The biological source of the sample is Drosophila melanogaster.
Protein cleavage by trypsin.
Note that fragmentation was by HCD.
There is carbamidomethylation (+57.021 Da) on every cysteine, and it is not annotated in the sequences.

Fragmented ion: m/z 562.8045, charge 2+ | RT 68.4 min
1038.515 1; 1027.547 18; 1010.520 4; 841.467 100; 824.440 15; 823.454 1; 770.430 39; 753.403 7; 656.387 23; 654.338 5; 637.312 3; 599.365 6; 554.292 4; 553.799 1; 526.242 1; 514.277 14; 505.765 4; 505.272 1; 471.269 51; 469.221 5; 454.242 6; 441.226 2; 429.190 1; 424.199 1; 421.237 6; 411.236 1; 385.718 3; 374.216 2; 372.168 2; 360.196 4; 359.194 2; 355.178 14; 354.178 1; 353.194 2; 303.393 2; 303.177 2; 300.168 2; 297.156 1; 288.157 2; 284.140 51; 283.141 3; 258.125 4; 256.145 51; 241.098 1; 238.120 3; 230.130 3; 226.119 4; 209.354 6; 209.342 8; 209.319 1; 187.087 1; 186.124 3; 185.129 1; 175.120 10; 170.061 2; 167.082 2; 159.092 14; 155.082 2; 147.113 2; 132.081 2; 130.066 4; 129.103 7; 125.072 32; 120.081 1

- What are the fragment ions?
  841.467 y8 | 471.269 y4 | 284.140 b2 | 256.145 a2 | 770.430 y7 | 656.387 y6 | 1027.547 y9 | 824.440 y8-NH3 | 159.092 Imm-W | 514.277 y9(2+) | 355.178 b3 | 175.120 y1 | 753.403 y7-NH3 | 421.237 y8(2+) | 599.365 y5 | 454.242 y4-NH3 | 654.338 b6 | 469.221 b4 | 505.765 y9-NH3(2+) | 554.292 parent-NH3(2+) | 258.125 int(WA) | 1010.520 y9-NH3 | 385.718 y7(2+) | 230.130 int(WA-CO) | 186.124 int(GK) | 637.312 b6-NH3 | 372.168 int(WAN) | 303.177 y2 | 374.216 y3 | 441.226 a4 | 300.168 int(NGK) | 526.242 b5 | 553.799 parent-H2O(2+) | 297.156 int(PAQ) | 429.190 int(WANG)

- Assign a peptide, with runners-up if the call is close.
  PWANGKPAQR
Probability correct: 0.99

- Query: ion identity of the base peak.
  Peak m/z 841.467 -> y8: the last 8 residues (ANGKPAQR), charge 1+.